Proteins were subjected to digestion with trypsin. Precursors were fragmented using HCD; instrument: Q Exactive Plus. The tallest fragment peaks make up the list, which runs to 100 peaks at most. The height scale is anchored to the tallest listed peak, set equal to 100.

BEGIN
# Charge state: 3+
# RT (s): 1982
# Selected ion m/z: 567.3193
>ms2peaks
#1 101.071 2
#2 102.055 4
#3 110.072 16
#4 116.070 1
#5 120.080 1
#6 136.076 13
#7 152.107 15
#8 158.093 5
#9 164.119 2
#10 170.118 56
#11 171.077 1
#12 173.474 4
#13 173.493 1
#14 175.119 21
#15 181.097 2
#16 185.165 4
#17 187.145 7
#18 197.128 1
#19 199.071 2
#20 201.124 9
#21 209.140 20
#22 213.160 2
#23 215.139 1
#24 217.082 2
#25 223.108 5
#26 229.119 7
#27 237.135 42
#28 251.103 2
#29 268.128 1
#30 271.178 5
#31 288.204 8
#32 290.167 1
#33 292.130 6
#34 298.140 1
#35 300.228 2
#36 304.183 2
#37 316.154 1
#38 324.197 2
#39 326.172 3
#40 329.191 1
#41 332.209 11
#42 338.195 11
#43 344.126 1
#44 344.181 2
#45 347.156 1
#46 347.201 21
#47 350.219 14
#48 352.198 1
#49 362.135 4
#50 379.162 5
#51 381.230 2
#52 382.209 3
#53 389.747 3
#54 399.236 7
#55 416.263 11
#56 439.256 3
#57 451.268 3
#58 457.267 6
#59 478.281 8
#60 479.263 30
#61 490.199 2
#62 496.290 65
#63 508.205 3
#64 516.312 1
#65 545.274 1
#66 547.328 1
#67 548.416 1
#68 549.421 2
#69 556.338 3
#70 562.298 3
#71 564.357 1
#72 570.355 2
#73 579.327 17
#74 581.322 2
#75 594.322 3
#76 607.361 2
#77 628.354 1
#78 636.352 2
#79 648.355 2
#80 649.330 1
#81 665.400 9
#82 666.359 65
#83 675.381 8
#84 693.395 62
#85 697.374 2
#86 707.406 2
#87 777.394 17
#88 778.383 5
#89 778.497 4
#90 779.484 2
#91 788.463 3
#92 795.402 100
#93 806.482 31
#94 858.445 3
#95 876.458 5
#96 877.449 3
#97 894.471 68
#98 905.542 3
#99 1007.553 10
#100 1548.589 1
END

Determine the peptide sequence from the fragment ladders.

For precursor m/z 567.3193 and charge 3+: neutral mass 1698.936 Da.

With water plus a proton (19.018) as the starting point, the y ladder from the C-terminus reads:
y1 175.119: +156.101 = R
y2 288.204: +113.085 = L/I
y3 416.263: +128.059 = Q
y4 579.327: +163.064 = Y
y5 666.359: +87.032 = S
y6 795.402: +129.043 = E
y7 894.471: +99.069 = V
y8 1007.553: +113.082 = L/I
MH+ - last y ion: 692.39 = an unread stretch

b ladder as read from the N-terminus, with a proton (1.007) as the base:
b2 237.135: +236.128 = tentatively H + V, order unknown
b3 350.219: +113.084 = L/I
b4 479.263: +129.044 = E
b 693.395: +214.132 = tentatively L/I + T, order unknown
b 806.482: +113.087 = L/I
b 905.542: +99.060 = V

Partial sequence: [236.128 Da]LE[214.132 Da]LVESYQLR. Mass does not tell L from I, so L stands for either.

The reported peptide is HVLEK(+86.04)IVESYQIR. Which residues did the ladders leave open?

HV weighs 236.127, for the gap of 236.128.
K(+86.04) weighs 214.132, for the gap of 214.132.
Total: 1698.930 Da calculated, 1698.936 Da from the precursor.

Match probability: 0.90
Assignments: 175.119 = y1, 288.204 = y2, 416.263 = y3, 579.327 = y4, 290.167 = y4^2, 666.359 = y5, 795.402 = y6, 894.471 = y7, 1007.553 = y8, 237.135 = b2, 350.219 = b3, 479.263 = b4, 693.395 = b5, 347.201 = b5^2, 806.482 = b6, 905.542 = b7, 158.093 = y1-NH3, 271.178 = y2-NH3, 399.236 = y3-NH3, 562.298 = y4-NH3, 648.355 = y5-H2O, 649.330 = y5-NH3, 777.394 = y6-H2O, 778.383 = y6-NH3, 876.458 = y7-H2O, 877.449 = y7-NH3, 332.209 = b3-H2O, 675.381 = b5-H2O, 338.195 = b5-H2O^2, 788.463 = b6-H2O, 209.140 = a2, 451.268 = a4, 665.400 = a5, 185.165 = internal-VL-CO, 199.071 = internal-ES-H2O, 201.124 = internal-VE-CO, 213.160 = internal-VL, 217.082 = internal-ES, 223.108 = internal-SY-CO, 229.119 = internal-VE, 251.103 = internal-SY, 292.130 = internal-YQ, 298.140 = internal-VES-H2O, 316.154 = internal-VES, 326.172 = internal-EK(+86.04)-H2O, 344.181 = internal-EK(+86.04), 379.162 = internal-SYQ, 439.256 = internal-LEK(+86.04)-H2O, 457.267 = internal-LEK(+86.04), 508.205 = internal-ESYQ, 556.338 = internal-VLEK(+86.04), 570.355 = internal-LEK(+86.04)I, 101.071 = imm Q, 102.055 = imm E, 110.072 = imm H, 136.076 = imm Y